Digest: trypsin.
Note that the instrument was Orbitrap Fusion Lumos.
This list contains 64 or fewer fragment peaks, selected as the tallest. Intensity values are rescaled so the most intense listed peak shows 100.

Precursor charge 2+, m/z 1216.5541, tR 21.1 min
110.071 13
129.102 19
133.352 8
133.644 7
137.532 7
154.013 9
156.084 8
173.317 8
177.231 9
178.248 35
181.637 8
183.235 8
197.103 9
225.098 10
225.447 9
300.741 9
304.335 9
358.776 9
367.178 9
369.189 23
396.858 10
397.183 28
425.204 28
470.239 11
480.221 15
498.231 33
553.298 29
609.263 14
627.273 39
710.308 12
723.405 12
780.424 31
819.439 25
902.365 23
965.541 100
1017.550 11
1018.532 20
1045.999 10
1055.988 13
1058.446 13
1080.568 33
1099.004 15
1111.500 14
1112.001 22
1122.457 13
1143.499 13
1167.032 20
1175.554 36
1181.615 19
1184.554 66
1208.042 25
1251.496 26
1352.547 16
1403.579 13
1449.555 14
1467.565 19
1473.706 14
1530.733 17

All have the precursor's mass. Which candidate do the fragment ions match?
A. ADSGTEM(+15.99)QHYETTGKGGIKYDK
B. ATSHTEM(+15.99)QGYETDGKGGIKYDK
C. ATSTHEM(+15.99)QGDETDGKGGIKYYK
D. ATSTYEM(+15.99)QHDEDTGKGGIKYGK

Candidate B, ATSHTEM(+15.99)QGYETDGKGGIKYDK. b and y ions matched in the spectrum: 7 for A, 18 for B, 6 for C and 1 for D.

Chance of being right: 99%
Annotation: immonium H (110.071) | y_1-H2O (129.102) | int SH-CO (197.103) | int SH (225.098) | a_4 (369.189) | b_4 (397.183) | y_3 (425.204) | a_5 (470.239) | b_5-H2O (480.221) | b_5 (498.231) | y_4 (553.298) | b_6-H2O (609.263) | b_6 (627.273) | b_7-CH4SO (710.308) | y_6 (723.405) | y_7 (780.424) | b_8 (902.365) | y_9 (965.541) | b_10-CH4SO (1058.446) | y_10 (1080.568) | b_10 (1122.457) | b_21^2 (1143.499) | y_11 (1181.615) | prec-CH4SO^2 (1184.554) | prec-NH3^2 (1208.042) | b_11 (1251.496) | b_12 (1352.547) | b_13-CH4SO (1403.579) | b_13-H2O (1449.555) | b_13 (1467.565) | y_13 (1473.706) | y_14 (1530.733)